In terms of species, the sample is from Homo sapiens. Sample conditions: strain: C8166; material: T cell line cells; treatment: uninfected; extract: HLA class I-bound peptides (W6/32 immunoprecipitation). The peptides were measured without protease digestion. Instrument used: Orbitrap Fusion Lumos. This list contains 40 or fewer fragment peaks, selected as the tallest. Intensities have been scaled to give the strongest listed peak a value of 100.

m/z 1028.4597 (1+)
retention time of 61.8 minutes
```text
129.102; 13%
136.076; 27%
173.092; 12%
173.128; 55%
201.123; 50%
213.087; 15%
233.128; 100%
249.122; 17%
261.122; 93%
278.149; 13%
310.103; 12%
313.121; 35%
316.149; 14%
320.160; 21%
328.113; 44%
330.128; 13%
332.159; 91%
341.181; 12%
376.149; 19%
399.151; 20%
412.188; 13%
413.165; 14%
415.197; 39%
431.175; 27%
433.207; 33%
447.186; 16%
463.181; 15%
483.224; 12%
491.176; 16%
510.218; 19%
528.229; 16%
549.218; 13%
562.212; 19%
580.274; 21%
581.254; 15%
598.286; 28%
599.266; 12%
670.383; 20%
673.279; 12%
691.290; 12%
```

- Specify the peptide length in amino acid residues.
  9 residues long.

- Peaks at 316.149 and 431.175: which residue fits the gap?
  That is a gap of 115.026, so it matches aspartate (D) (residue mass 115.027).

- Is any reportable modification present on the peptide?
  Negative.

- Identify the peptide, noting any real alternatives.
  {"TVDDPYATF": "very strong, 99%"}

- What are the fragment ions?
    136.076 imm(Y)
  173.128 a2
  201.123 b2
  249.122 y2-H2O
  316.149 b3
  320.160 y3-H2O
  328.113 int. DDP
  330.128 int. VDD
  332.159 int. PYA
  376.149 int. DPY
  413.165 b4-H2O
  431.175 b4
  433.207 int. PYAT
  447.186 int. DPYA
  483.224 y4-H2O
  491.176 int. DDPY
  510.218 b5-H2O
  528.229 b5
  580.274 y5-H2O
  598.286 y5
  673.279 b6-H2O
  691.290 b6